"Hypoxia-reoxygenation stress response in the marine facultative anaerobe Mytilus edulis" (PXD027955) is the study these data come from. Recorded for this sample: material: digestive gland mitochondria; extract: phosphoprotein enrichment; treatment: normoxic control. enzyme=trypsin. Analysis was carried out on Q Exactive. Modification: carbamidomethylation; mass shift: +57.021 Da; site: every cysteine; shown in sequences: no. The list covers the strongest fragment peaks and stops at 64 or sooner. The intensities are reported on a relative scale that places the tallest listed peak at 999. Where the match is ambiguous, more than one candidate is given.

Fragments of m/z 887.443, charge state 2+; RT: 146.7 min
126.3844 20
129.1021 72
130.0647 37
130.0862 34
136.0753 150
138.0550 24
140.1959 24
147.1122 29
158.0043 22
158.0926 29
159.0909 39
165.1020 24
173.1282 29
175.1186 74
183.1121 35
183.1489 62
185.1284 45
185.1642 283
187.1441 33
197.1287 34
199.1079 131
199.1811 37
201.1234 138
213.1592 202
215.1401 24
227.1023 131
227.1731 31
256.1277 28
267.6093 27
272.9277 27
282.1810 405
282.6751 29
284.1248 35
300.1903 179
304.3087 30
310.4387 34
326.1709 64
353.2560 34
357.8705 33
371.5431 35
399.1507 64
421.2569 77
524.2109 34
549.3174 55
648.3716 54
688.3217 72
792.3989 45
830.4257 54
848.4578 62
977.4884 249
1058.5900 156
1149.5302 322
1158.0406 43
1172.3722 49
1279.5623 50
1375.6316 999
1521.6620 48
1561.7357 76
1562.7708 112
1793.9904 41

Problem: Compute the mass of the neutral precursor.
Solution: 1772.871 Da, which is the difference m/z − 1.00728 multiplied by 2.

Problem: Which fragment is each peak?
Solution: y1-NH3+ 158.0926; internal-IS-CO 173.1282; y1+ 175.1186; internal-IS-H2O 183.1121; a2+ 185.1642; internal-VP 197.1287; internal-PE-CO 199.1079; internal-IS 201.1234; b2+ 213.1592; internal-PE 227.1023; b3-H2O+ 282.1810; internal-PEG 284.1248; b3+ 300.1903; internal-VPE 326.1709; internal-PEGD 399.1507; y3+ 421.2569; y11++ 688.3217; y6+ 830.4257; y7+ 977.4884; y9+ 1149.5302; y11+ 1375.6316; y13+ 1561.7357

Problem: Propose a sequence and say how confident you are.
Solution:
#1 VISVPEGDFFFDFVR	99%

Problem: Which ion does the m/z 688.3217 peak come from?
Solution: The peak at m/z 688.3217 is y11++: the last 11 residues (PEGDFFFDFVR), charge 2+.

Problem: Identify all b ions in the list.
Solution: b2 and b3.

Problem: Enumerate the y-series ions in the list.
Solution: y1, y3, y6, y7, y9, y11 and y13.